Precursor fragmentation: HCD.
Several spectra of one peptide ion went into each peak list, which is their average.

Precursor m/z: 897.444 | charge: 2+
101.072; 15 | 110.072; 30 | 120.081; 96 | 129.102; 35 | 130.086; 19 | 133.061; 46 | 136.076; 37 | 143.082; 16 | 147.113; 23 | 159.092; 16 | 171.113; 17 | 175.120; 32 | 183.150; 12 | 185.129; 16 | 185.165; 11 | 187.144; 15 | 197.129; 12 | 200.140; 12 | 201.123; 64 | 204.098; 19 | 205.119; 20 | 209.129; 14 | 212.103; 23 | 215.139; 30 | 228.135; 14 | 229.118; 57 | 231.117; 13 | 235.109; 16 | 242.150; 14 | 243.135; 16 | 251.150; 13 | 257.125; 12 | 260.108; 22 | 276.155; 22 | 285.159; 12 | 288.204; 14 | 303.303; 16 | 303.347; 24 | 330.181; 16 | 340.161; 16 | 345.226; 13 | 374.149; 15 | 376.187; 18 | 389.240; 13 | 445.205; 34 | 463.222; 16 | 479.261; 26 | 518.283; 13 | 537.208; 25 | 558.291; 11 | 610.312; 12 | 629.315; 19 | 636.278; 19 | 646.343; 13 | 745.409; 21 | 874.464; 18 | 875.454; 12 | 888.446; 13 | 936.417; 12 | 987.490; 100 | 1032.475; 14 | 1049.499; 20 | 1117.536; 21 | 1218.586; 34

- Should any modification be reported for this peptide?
  Yes, the following: carboxymethylation on K15.

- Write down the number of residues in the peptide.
  Length: 15 residues.

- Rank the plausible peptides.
  DIFSLTNEEVQELAK(+58.01), probability 0.99

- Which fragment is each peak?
  101.072 (imm(Q)) | 120.081 (imm(F)) | 201.123 (a2) | 205.119 (y1) | 229.118 (b2) | 276.155 (y2) | 376.187 (b3) | 389.240 (y3) | 445.205 (b4-H2O) | 463.222 (b4) | 518.283 (y4) | 558.291 (b5-H2O) | 629.315 (y5-NH3) | 646.343 (y5) | 745.409 (y6) | 888.446 (precursor-H2O 2+) | 1117.536 (y9) | 1218.586 (y10)

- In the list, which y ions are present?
  y1, y2, y3, y4, y5, y6, y9 and y10.

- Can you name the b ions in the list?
  b2, b3 and b4.

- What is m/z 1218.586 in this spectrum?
  For m/z 1218.586, the assignment is y10: the last 10 residues (TNEEVQELAK), charge 1+.